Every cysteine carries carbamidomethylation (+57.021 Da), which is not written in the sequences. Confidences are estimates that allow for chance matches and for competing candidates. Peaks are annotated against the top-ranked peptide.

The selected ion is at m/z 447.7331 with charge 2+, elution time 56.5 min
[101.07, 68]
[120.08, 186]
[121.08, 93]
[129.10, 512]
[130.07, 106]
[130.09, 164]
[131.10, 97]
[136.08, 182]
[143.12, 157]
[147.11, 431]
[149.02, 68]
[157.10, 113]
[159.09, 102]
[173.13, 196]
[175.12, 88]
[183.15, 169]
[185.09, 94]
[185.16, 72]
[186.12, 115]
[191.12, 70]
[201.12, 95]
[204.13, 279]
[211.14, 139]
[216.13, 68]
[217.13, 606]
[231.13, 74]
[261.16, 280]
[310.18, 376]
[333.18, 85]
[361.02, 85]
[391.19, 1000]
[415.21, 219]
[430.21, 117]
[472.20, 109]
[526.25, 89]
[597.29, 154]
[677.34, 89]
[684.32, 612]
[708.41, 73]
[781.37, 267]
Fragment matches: [(147.11, "y1"), (310.18, "y2"), (526.25, "y4"), (597.29, "y5"), (684.32, "y6"), (781.37, "y7"), (391.19, "y7²⁺"), (211.14, "b2"), (129.10, "y1-H2O"), (130.09, "y1-NH3"), (183.15, "a2"), (157.10, "int PS-CO"), (185.09, "int PS"), (472.20, "int PSASE"), (136.08, "Y immonium")]
What it could be:
1. LPSASEYK (99%)
PTMs: none
Formula: C40H63N9O14
Monoisotopic mass: 893.4494 Da
Explained intensity: 56%
Bonds covered: 6 of 7
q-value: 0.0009
Species: Physcomitrium patens
Order not shown by the fragments: S5-E6

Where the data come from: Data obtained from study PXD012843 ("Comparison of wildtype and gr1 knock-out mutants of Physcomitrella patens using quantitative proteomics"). The biological source of the sample is Physcomitrium patens. Recorded for this sample: material: protonema; treatment: high light; time: 1 h; mixed genotypes: wild type background (plastid roGFP2 sensor line) and gr1 knockout. Protease: trypsin. Peptides were fragmented with HCD and the spectra were recorded on Q Exactive.